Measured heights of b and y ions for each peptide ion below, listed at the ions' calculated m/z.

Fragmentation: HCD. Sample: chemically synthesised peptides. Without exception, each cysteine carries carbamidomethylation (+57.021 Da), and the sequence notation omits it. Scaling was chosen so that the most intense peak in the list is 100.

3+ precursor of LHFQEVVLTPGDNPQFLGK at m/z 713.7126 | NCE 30
* 147.113 : 7 "y1"
* 204.134 : 13 "y2"
* 251.150 : 14 "b2"
* 317.218 : 7 "y3"
* 328.164 : 2 "b5++"
* 345.203 : 2 "y6++"
* 377.698 : 10 "b6++"
* 398.219 : 6 "b3"
* 427.232 : 9 "b7++"
* 464.287 : 7 "y4"
* 483.774 : 2 "b8++"
* 526.277 : 8 "b4"
* 534.298 : 11 "b9++"
* 536.775 : 100 "y10++"
* 587.299 : 15 "y11++"
* 592.345 : 2 "y5"
* 655.320 : 20 "b5"
* 689.398 : 23 "y6"
* 693.375 : 3 "y13++"
* 754.388 : 51 "b6"
* 803.441 : 9 "y7"
* 853.457 : 70 "b7"
* 918.468 : 7 "y8"
* 966.541 : 27 "b8"
* 975.489 : 16 "y9"
* 1067.588 : 11 "b9"
* 1072.542 : 91 "y10"
* 1173.590 : 10 "y11"
* 1286.674 : 4 "y12"

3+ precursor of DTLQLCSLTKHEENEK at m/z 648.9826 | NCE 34
* 147.113 : 64 "y1"
* 217.082 : 100 "b2"
* 276.155 : 11 "y2"
* 330.166 : 12 "b3"
* 390.198 : 26 "y3"
* 393.175 : 11 "y6++"
* 457.222 : 3 "y7++"
* 458.225 : 9 "b4"
* 507.746 : 10 "y8++"
* 519.241 : 15 "y4"
* 564.288 : 5 "y9++"
* 571.309 : 3 "b5"
* 607.804 : 21 "y10++"
* 687.820 : 64 "y11++"
* 713.853 : 3 "b12++"
* 744.362 : 81 "y12++"
* 778.375 : 4 "b13++"
* 785.342 : 43 "y6"
* 808.391 : 31 "y13++"
* 864.933 : 25 "y14++"
* 913.437 : 14 "y7"
* 1014.485 : 19 "y8"
* 1127.569 : 5 "y9"
* 1214.601 : 13 "y10"
* 1374.632 : 6 "y11"

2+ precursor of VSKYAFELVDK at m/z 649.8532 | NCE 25
* 147.113 : 10 "y1"
* 187.108 : 8 "b2"
* 262.140 : 24 "y2"
* 315.203 : 16 "b3"
* 361.208 : 9 "y3"
* 474.292 : 10 "y4"
* 478.266 : 24 "b4"
* 549.303 : 10 "b5"
* 556.803 : 85 "y9++"
* 576.800 : 1 "b10++"
* 600.319 : 71 "y10++"
* 603.335 : 9 "y5"
* 696.372 : 4 "b6"
* 750.403 : 26 "y6"
* 821.440 : 59 "y7"
* 825.414 : 7 "b7"
* 938.498 : 7 "b8"
* 984.504 : 100 "y8"
* 1037.567 : 8 "b9"
* 1112.599 : 15 "y9"
* 1152.594 : 5 "b10"
* 1199.631 : 6 "y10"

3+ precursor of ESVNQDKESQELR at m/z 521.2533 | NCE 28
* 175.119 : 7 "y1"
* 217.082 : 6 "b2"
* 273.156 : 1 "y4++"
* 288.203 : 19 "y2"
* 316.672 : 4 "y5++"
* 417.246 : 23 "y3"
* 445.241 : 10 "y7++"
* 502.754 : 38 "y8++"
* 545.304 : 21 "y4"
* 566.783 : 22 "y9++"
* 623.805 : 100 "y10++"
* 632.336 : 31 "y5"
* 673.339 : 30 "y11++"
* 716.855 : 18 "y12++"
* 761.379 : 18 "y6"
* 889.474 : 4 "y7"
* 1004.501 : 5 "y8"

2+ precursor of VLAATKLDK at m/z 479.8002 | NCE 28
* 147.113 : 11 "y1"
* 213.160 : 29 "b2"
* 262.140 : 1 "y2"
* 284.197 : 7 "b3"
* 338.205 : 1 "y6++"
* 373.724 : 16 "y7++"
* 375.224 : 2 "y3"
* 430.266 : 22 "y8++"
* 503.319 : 4 "y4"
* 604.366 : 8 "y5"
* 675.404 : 20 "y6"
* 746.441 : 100 "y7"
* 812.488 : 4 "b8"
* 859.525 : 13 "y8"

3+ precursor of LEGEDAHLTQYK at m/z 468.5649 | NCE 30
* 147.113 : 29 "y1"
* 243.134 : 21 "b2"
* 310.176 : 14 "y2"
* 395.216 : 10 "y6++"
* 430.735 : 12 "y7++"
* 438.235 : 6 "y3"
* 488.248 : 11 "y8++"
* 539.282 : 24 "y4"
* 581.280 : 100 "y10++"
* 645.802 : 44 "y11++"
* 652.366 : 22 "y5"
* 789.425 : 18 "y6"
* 975.489 : 8 "y8"

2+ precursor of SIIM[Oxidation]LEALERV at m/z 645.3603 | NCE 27
* 201.123 : 48 "b2"
* 274.187 : 13 "y2"
* 314.207 : 25 "b3"
* 403.230 : 14 "y3"
* 461.243 : 25 "b4"
* 488.760 : 15 "y8++"
* 516.314 : 18 "y4"
* 545.302 : 53 "y9++"
* 574.327 : 8 "b5"
* 586.821 : 4 "b10++"
* 587.351 : 44 "y5"
* 703.370 : 4 "b6"
* 716.394 : 71 "y6"
* 774.407 : 3 "b7"
* 829.478 : 100 "y7"
* 887.491 : 2 "b8"
* 976.513 : 81 "y8"
* 1089.597 : 43 "y9"

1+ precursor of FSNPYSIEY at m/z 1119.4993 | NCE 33
* 235.108 : 24 "b2"
* 311.124 : 22 "y2"
* 349.151 : 98 "b3"
* 446.203 : 51 "b4"
* 511.240 : 7 "y4"
* 609.267 : 29 "b5"
* 696.299 : 29 "b6"
* 771.356 : 100 "y6"
* 809.383 : 16 "b7"
* 885.399 : 9 "y7"
* 938.425 : 14 "b8"

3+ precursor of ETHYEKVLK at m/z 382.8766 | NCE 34
* 147.113 : 100 "y1"
* 180.136 : 3 "y3++"
* 260.197 : 51 "y2"
* 359.265 : 22 "y3"
* 368.156 : 9 "b3"
* 390.237 : 8 "y6++"
* 458.766 : 13 "y7++"
* 487.360 : 8 "y4"
* 531.220 : 6 "b4"
* 616.403 : 10 "y5"
* 660.262 : 3 "b5"
* 779.466 : 10 "y6"

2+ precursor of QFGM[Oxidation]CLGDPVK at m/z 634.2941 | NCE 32
* 147.113 : 31 "y1"
* 246.181 : 8 "y2"
* 276.134 : 6 "b2"
* 333.156 : 3 "b3"
* 343.234 : 100 "y3"
* 394.702 : 1 "y7++"
* 458.261 : 6 "y4"
* 468.220 : 3 "y8++"
* 480.191 : 18 "b4"
* 496.731 : 1 "y9++"
* 515.282 : 38 "y5"
* 570.265 : 1 "y10++"
* 628.366 : 19 "y6"
* 753.306 : 2 "b6"
* 788.397 : 35 "y7"
* 925.354 : 2 "b8"
* 935.432 : 3 "y8"
* 992.454 : 22 "y9"
* 1121.475 : 1 "b10"
* 1139.522 : 4 "y10"